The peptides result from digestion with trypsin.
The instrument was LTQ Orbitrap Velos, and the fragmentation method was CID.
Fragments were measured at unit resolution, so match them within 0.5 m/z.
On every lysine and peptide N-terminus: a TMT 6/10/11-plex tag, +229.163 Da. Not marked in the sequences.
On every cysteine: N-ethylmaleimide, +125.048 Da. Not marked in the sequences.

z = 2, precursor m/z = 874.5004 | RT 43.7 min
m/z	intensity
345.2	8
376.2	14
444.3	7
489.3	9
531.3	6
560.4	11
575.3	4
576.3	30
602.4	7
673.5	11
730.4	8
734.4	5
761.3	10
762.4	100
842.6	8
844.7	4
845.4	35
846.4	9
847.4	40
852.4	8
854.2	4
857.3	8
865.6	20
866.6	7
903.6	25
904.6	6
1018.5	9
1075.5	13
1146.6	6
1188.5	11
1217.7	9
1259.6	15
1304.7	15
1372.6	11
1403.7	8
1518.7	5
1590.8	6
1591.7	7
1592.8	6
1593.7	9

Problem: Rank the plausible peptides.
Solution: DVSAQDTELALK
ID confidence: 99%

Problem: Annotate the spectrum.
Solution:
y1: 376.2
y2: 489.3
y3: 560.4
y4: 673.5
y6: 903.6
y7: 1018.5
y8: 1146.6
y9: 1217.7
y10: 1304.7
y11: 1403.7
b1: 345.2
b2: 444.3
b3: 531.3
b4: 602.4
b5: 730.4
b6: 845.4
b8: 1075.5
b9: 1188.5
b10: 1259.6
b11: 1372.6
p-18^2: 865.6
b6+i: 846.4
y6+i: 904.6

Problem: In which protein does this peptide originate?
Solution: L-threonine aldolase (Tha1, Q6XPS7), residues 378 to 389.

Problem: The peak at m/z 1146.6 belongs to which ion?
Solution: The ion y8 accounts for m/z 1146.6: the last 8 residues (QDTELALK), charge 1+.